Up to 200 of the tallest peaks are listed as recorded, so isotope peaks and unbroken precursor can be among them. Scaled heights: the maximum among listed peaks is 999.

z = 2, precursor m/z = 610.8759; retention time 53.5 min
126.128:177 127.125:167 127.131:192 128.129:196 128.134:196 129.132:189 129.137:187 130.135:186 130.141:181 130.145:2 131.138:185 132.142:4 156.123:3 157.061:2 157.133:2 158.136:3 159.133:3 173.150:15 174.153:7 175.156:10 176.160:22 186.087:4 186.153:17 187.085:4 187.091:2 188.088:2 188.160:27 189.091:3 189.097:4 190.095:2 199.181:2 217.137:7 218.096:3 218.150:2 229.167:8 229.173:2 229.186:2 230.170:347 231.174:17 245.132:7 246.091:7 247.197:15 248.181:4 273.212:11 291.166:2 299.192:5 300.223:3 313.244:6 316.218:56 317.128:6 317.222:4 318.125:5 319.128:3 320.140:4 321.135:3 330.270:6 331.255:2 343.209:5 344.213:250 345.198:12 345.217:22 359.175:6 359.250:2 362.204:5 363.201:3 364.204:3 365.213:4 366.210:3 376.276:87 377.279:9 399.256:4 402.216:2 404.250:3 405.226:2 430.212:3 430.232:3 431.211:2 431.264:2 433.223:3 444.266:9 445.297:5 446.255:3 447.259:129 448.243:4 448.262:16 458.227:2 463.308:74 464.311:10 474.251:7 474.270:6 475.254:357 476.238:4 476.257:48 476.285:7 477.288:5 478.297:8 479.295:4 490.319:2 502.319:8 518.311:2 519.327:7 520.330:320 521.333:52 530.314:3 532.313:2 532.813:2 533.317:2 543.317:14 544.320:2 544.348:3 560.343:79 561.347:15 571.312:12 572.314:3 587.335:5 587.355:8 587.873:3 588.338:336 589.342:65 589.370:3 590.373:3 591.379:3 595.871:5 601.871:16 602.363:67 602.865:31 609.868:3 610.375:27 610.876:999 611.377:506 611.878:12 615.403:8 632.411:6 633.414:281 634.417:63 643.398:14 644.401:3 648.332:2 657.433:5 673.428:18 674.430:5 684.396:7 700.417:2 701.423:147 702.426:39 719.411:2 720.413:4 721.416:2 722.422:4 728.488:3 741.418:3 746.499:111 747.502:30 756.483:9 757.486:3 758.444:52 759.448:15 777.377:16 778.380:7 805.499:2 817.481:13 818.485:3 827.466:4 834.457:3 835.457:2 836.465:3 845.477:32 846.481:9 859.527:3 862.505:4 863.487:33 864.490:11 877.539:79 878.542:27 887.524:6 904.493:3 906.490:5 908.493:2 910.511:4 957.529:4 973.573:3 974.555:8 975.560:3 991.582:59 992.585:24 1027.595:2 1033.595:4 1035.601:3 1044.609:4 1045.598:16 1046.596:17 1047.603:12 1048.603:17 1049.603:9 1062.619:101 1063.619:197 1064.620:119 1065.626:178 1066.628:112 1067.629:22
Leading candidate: [TMT6plex]-NMIIGSK[TMT6plex] (confidence 99%)
PTMs: a TMT 6/10/11-plex tag on the N-terminus and a TMT 6/10/11-plex tag on K7 | Elemental formula: C48[13C]8H99N11[15N]2O14S | Monoisotopic mass: 1219.7364 Da | Taxon: Drosophila melanogaster
Annotation:
  610.876 prec^2
  611.377 prec^2 13C
  475.254 b2
  230.170 intact tag
  588.338 b3
  520.330 y3
  633.414 y4
  344.213 b1
  128.134 reporter ion
  128.129 reporter ion
  127.131 reporter ion
  129.132 reporter ion
  129.137 reporter ion
  130.135 reporter ion
  131.138 reporter ion
  130.141 reporter ion
  126.128 reporter ion
  127.125 reporter ion
  701.423 b4
  447.259 a2
  746.499 y5
  376.276 y1
  877.539 y6
  560.343 a3
  463.308 y2
  602.363 prec-17^2
  589.342 b3 13C
  634.417 y4 13C
  316.218 a1
  758.444 b5
  521.333 y3 13C
  476.257 b2 13C
  702.426 b4 13C
  845.477 b6
  602.865 prec-17^2 13C
  747.502 y5 13C
  878.542 y6 13C
  345.217 b1 13C
  673.428 a4
  231.174 intact tag 13C
  601.871 prec-18^2
  448.262 a2 13C
  561.347 a3 13C
  759.448 b5 13C
  817.481 a6
  571.312 b3-17
  611.878 prec^2 13C2
  464.311 y2 13C
  846.481 b6 13C
  377.279 y1 13C
  502.319 y3-18
  615.403 y4-18
  217.137 MI-28 internal
  684.396 b4-17
  245.132 MI internal
  674.430 a4 13C
  445.297 y2-18
  317.222 a1 13C
  827.466 b6-18
  132.142 reporter ion 13C
  818.485 a6 13C
  728.488 y5-18
  859.527 y6-18
  741.418 b5-17
  572.314 b3-17 13C
  130.145 reporter ion
  359.250 y1-17
  458.227 b2-17

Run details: Species: Drosophila melanogaster. Recorded for this sample: run type: fraction series; strain: w1118; material: thorax (skeletal muscle), male; mixed conditions: age 1 week and 8 weeks; fraction: 8. The protease used was trypsin. Spectra were acquired by HCD fragmentation; the instrument was Orbitrap Fusion.